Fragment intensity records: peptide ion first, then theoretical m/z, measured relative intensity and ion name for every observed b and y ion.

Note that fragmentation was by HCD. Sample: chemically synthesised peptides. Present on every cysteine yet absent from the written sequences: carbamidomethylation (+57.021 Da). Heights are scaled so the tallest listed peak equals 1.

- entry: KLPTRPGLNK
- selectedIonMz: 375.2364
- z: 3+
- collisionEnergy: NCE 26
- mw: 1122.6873
147.113   0.05 <y1>
216.134   0.01 <y4(2+)>
242.186   0.03 <b2>
261.156   0.02 <y2>
264.661   0.01 <y5(2+)>
298.698   0.01 <b5(2+)>
374.240   0.01 <y3>
375.735   0.01 <b7(2+)>
393.235   0.01 <y7(2+)>
431.261   0.01 <y4>
432.277   0.01 <b8(2+)>
441.761   1.00 <y8(2+)>
489.298   0.01 <b9(2+)>
498.303   0.16 <y9(2+)>
528.314   0.03 <y5>
684.415   0.01 <y6>
785.463   0.03 <y7>
882.516   0.02 <y8>

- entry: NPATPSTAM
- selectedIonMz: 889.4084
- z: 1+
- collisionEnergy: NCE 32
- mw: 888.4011
150.058   0.05 <y1>
212.103   0.71 <b2>
221.095   0.09 <y2>
283.140   0.48 <b3>
322.143   0.28 <y3>
384.188   0.52 <b4>
409.175   0.06 <y4>
506.228   1.00 <y5>
607.276   0.21 <y6>
740.357   0.05 <b8>
775.365   0.08 <y8>

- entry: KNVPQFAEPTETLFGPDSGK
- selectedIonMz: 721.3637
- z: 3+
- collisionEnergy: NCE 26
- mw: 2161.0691
147.113   0.01 <y1>
204.134   0.04 <y2>
243.145   0.02 <b2>
284.166   0.02 <b5(2+)>
291.166   0.09 <y3>
342.214   0.26 <b3>
354.172   0.03 <y7(2+)>
357.700   0.05 <b6(2+)>
393.219   0.05 <b7(2+)>
406.193   0.01 <y4>
410.714   0.01 <y8(2+)>
439.266   0.01 <b4>
457.740   0.03 <b8(2+)>
461.237   0.02 <y9(2+)>
503.246   0.17 <y5>
506.267   0.02 <b9(2+)>
556.790   0.02 <b10(2+)>
560.267   0.65 <y6>
567.325   0.11 <b5>
621.312   0.04 <b11(2+)>
624.809   0.44 <y12(2+)>
671.836   0.16 <b12(2+)>
689.330   0.06 <y13(2+)>
707.336   1.00 <y7>
714.393   0.16 <b6>
728.378   0.08 <b13(2+)>
785.430   0.16 <b7>
798.383   0.02 <y15(2+)>
801.912   0.04 <b14(2+)>
820.420   0.18 <y8>
830.422   0.01 <b15(2+)>
910.939   0.04 <y17(2+)>
914.473   0.49 <b8>
921.468   0.20 <y9>
960.473   0.01 <y18(2+)>
1050.510   0.09 <y10>
1112.573   0.03 <b10>
1151.558   0.05 <y11>
1241.616   0.03 <b11>
1248.611   0.18 <y12>
1342.664   0.03 <b12>
1377.653   0.02 <y13>
1455.748   0.02 <b13>

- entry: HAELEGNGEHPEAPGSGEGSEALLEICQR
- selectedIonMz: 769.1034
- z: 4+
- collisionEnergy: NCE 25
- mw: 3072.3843
175.119   0.14 <y1>
209.103   0.05 <b2>
303.178   0.12 <y2>
409.713   0.08 <y6(2+)>
463.208   0.55 <y3>
466.255   0.04 <y7(2+)>
501.774   0.05 <y8(2+)>
538.238   0.05 <b16(3+)>
576.292   0.58 <y4>
600.259   0.09 <b18(3+)>
619.266   0.29 <b19(3+)>
648.277   0.17 <b20(3+)>
686.300   0.59 <b13(2+)>
691.291   0.14 <b21(3+)>
705.335   1.00 <y5>
714.970   0.58 <b22(3+)>
731.354   0.09 <y13(2+)>
751.337   0.09 <b7>
752.665   0.11 <b23(3+)>
790.359   0.06 <b24(3+)>
806.853   0.13 <b16(2+)>
818.419   0.97 <y6>
833.374   0.05 <b25(3+)>
835.364   0.20 <b17(2+)>
899.885   0.34 <b18(2+)>
928.396   0.37 <b19(2+)>
931.503   0.30 <y7>
971.912   0.17 <b20(2+)>
1002.540   0.23 <y8>
1036.433   0.21 <b21(2+)>
1071.952   0.65 <b22(2+)>
1074.460   0.06 <b10>
1128.494   0.25 <b23(2+)>
1249.557   0.07 <b25(2+)>